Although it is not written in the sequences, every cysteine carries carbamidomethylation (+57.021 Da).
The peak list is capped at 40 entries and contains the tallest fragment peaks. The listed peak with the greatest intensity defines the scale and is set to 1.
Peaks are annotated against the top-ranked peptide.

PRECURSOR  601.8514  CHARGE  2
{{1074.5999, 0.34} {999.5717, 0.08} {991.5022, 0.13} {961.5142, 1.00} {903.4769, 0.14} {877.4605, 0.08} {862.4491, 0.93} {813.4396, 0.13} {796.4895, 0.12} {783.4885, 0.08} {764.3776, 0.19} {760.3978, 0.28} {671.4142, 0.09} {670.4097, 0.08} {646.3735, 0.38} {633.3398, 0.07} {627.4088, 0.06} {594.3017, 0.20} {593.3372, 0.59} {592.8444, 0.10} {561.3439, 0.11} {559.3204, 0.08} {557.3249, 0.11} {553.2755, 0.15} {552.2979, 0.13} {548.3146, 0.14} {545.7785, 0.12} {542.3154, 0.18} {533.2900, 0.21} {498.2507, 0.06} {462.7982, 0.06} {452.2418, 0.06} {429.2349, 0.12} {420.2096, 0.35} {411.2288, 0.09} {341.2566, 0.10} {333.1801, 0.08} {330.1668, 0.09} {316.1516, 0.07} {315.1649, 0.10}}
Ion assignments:
y3 +EGK 333.18
y4 +S 420.21
y5 +L 533.29
y6 +L 646.37
y8 +TD 862.45
y9 +V 961.51
y10 +L 1074.60
b3 +KLV 341.26
b5 +TD 557.32
b6 +L 670.41
b7 +L 783.49
b9 +SE 999.57
y3-18 315.16
y3-17 316.15
prec-18^2 592.84
prec-17^2 593.34
int TDL 330.17
int LVTD 429.23
Putative IDs:
#1 KLVTDLLSEGK (prob. 65%)
#2 KIVTDLLSEGK (prob. 30%)
The I/L forms fit the peaks equally well.

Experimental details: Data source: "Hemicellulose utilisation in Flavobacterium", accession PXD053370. The sample was sourced from Flavobacterium sp. F52. Whole-cell proteomics of Flavobacterium strains grown on xyloglucan versus glucose as sole carbon source to identify the machinery for xyloglucan utilisation. Triplicate cultures were compared by label-free quantification, revealing an induced polysaccharide utilisation locus (XyGUL). Conditions of this sample: strain: DSM2064 (UW101); material: whole cells; medium: minimal A medium with xyloglucan. Protein digestion was performed with trypsin. Tandem mass spectra were obtained on Orbitrap Fusion.